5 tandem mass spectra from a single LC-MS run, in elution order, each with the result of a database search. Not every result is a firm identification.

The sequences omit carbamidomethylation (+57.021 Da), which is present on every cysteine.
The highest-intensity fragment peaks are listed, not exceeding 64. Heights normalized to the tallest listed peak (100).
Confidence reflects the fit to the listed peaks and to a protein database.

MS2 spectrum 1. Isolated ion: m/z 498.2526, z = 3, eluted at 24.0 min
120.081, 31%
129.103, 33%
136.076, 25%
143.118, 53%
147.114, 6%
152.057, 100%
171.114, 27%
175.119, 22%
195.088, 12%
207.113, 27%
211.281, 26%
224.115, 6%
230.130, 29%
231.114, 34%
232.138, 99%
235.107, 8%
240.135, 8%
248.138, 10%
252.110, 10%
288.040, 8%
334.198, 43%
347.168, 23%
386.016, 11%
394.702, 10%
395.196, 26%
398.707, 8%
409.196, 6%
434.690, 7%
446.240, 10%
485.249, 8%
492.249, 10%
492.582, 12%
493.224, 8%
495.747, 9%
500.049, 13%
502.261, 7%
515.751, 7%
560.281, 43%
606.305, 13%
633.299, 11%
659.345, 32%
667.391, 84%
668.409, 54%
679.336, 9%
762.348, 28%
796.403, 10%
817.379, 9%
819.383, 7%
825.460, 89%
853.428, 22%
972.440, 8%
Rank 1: QFINHGHVNVN[Deamidated]GR
Confidence: 0.99
Peaks accounted for:
175.119 → y1
232.138 → y2
347.168 → y3
446.240 → y4
560.281 → y5
659.345 → y6
796.403 → y7
398.707 → y7^2
853.428 → y8
495.747 → y9^2
485.249 → b4-H2O
679.336 → b6-H2O
817.379 → b7-NH3
409.196 → b7-NH3^2
515.751 → b9-NH3^2
248.138 → a2
492.249 → precursor-H2O^3
492.582 → precursor-NH3^3
120.081 → imm. F

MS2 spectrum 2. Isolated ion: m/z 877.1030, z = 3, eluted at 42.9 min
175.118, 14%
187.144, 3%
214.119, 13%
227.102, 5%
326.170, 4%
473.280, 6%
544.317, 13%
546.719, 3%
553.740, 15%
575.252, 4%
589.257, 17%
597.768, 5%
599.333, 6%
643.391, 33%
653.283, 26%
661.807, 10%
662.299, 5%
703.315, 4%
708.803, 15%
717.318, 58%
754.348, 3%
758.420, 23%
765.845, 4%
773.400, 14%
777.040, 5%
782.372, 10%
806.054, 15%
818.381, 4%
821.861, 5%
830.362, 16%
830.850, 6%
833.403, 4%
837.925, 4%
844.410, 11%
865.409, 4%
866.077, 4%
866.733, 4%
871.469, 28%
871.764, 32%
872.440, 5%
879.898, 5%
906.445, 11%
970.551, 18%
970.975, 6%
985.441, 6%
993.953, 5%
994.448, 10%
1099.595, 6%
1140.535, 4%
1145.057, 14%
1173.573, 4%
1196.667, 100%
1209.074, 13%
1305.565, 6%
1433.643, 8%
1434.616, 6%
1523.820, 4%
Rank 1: VNAGPNHQHEAQQPEVLDVAALNR and a sodium ion in place of a proton (+21.982 Da), position not fixed by the fragments
Confidence: 0.90
Peaks accounted for:
175.118 → y1
473.280 → y4
544.317 → y5
643.391 → y6
758.420 → y7
970.551 → y9
1099.595 → y10
1196.667 → y11
1523.820 → y14
837.925 → y15^2
906.445 → y16^2
214.119 → b2
818.381 → b8
553.740 → b10^2
589.257 → b11^2
1305.565 → b12
653.283 → b12^2
1433.643 → b13
717.318 → b13^2
765.845 → b14^2
830.362 → b15^2
879.898 → b16^2
993.953 → b18^2
708.803 → b13-NH3^2
821.861 → b15-NH3^2
985.441 → b18-NH3^2
227.102 → internal-PE
326.170 → internal-PEV
994.448 → b18^2+i

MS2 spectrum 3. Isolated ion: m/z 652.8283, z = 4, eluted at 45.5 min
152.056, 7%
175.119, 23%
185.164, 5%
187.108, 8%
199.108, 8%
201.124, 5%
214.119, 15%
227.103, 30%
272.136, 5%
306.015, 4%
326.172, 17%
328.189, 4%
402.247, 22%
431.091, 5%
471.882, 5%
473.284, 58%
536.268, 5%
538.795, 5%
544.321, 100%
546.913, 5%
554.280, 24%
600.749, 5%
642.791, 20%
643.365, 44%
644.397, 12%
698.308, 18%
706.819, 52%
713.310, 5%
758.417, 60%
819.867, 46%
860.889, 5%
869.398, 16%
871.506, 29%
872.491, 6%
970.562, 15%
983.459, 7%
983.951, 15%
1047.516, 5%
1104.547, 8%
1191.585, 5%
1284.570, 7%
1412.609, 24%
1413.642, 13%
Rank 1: VNAGPN[Deamidated]HQHEAQQPEVLDVAALNR
Confidence: 0.70
Competing matches: something else (confidence 0.30)
Peaks accounted for:
175.119 → y1
402.247 → y3
473.284 → y4
544.321 → y5
758.417 → y7
871.506 → y8
970.562 → y9
214.119 → b2
1284.570 → b12
642.791 → b12^2
706.819 → b13^2
819.867 → b15^2
546.913 → b15^3
869.398 → b16^2
983.459 → b18^2
272.136 → y2-NH3
698.308 → b13-NH3^2
860.889 → b16-NH3^2
199.108 → internal-PE-CO
227.103 → internal-PE
326.172 → internal-PEV
328.189 → internal-VLD
554.280 → internal-PEVLD

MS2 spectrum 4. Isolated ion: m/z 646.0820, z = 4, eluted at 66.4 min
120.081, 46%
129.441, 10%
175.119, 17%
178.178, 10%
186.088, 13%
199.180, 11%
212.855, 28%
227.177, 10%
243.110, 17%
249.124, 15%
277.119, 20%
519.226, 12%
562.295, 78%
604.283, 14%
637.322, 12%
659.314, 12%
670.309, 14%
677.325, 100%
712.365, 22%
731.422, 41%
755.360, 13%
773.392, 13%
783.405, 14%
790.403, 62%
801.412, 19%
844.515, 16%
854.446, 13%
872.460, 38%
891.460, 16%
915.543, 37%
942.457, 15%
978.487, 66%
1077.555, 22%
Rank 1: VPISMTTAALGGQFEVSTLDGTQTR isolated at M+1
Confidence: 0.90
Peaks accounted for:
175.119 → y1
562.295 → y5
677.325 → y6
790.403 → y7
891.460 → y8
978.487 → y9
1077.555 → y10
801.412 → b8
872.460 → b9
659.314 → y6-H2O
773.392 → y7-NH3
712.365 → b7-H2O
783.405 → b8-H2O
854.446 → b9-H2O
186.088 → internal-GQ
243.110 → internal-GGQ
249.124 → internal-FE-CO
277.119 → internal-FE
120.081 → imm. F

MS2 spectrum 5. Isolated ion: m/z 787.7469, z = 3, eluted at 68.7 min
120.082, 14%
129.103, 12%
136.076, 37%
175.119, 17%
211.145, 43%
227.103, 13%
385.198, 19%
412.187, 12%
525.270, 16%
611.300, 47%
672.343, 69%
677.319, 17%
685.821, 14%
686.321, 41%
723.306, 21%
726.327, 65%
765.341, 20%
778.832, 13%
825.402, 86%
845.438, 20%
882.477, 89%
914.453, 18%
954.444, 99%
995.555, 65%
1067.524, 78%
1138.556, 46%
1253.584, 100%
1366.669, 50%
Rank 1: FPEGQLPLILN[Deamidated]ALEVDNQGHR
Confidence: 0.98
Peaks accounted for:
175.119 → y1
611.300 → y5
726.327 → y6
825.402 → y7
954.444 → y8
1067.524 → y9
1138.556 → y10
1253.584 → y11
1366.669 → y12
845.438 → y15^2
672.343 → b6
882.477 → b8
995.555 → b9
211.145 → internal-LP
227.103 → internal-PE
525.270 → internal-PEGQL
120.082 → imm. F

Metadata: The sample was obtained from Brucella abortus. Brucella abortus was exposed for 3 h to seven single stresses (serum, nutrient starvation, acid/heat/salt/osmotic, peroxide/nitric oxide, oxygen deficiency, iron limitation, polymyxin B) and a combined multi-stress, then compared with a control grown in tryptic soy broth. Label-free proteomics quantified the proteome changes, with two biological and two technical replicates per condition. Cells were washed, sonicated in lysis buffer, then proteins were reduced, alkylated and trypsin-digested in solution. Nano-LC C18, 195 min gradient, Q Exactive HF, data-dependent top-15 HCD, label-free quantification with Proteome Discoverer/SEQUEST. Experimental condition: strain: 104-M; material: cells. The peptides come from proteins digested with trypsin.